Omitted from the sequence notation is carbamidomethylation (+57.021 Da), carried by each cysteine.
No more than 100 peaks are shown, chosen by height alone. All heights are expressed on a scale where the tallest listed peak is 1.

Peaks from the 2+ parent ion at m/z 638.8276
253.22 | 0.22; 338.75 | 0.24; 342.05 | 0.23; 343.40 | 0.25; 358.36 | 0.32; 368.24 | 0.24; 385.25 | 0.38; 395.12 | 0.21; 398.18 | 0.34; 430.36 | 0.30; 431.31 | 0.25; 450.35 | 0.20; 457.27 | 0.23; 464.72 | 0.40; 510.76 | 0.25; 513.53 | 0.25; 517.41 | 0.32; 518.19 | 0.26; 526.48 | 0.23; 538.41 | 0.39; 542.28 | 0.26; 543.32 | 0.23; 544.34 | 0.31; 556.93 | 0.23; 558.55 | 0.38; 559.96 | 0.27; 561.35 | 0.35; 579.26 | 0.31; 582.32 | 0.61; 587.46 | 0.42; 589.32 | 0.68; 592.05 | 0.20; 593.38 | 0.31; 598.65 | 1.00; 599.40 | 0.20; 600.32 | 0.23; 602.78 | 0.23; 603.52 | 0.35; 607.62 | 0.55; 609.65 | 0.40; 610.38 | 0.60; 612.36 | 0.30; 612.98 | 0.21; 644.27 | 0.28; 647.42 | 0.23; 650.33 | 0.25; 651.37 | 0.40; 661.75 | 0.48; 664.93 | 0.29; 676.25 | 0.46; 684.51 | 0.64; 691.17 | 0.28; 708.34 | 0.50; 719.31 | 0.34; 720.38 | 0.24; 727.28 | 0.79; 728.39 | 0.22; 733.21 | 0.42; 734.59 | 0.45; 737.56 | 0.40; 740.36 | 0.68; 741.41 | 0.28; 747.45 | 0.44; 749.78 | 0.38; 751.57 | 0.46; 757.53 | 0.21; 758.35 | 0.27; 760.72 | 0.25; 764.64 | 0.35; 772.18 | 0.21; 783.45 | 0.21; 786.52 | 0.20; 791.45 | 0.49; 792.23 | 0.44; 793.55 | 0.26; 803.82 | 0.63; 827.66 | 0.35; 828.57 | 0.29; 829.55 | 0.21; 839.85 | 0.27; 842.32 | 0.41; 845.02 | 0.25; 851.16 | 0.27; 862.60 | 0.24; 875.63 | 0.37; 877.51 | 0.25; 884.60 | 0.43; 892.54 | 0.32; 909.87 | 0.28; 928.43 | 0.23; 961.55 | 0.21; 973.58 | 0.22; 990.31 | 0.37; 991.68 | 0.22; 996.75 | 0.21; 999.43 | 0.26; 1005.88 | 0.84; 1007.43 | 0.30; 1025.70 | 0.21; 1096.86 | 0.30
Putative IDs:
* [Formyl]-EEYSNLKLPR: low
Labelled peaks:
- 740.36: y(6)
- 651.37: b(5)
- 385.25: y(3)
- 827.66: y(7)
- 892.54: b(7)
- 741.41: y(6) M+1
- 513.53: y(4)
- 450.35: b(3)

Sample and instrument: The material is from Homo sapiens. Recorded for this sample: material: blood plasma, immunodepleted of 14 abundant proteins. The proteins were cleaved with trypsin. MS2 spectra: CID, acquired on LTQ Orbitrap Elite. Low-resolution MS/MS; allow 0.5 m/z on fragment masses.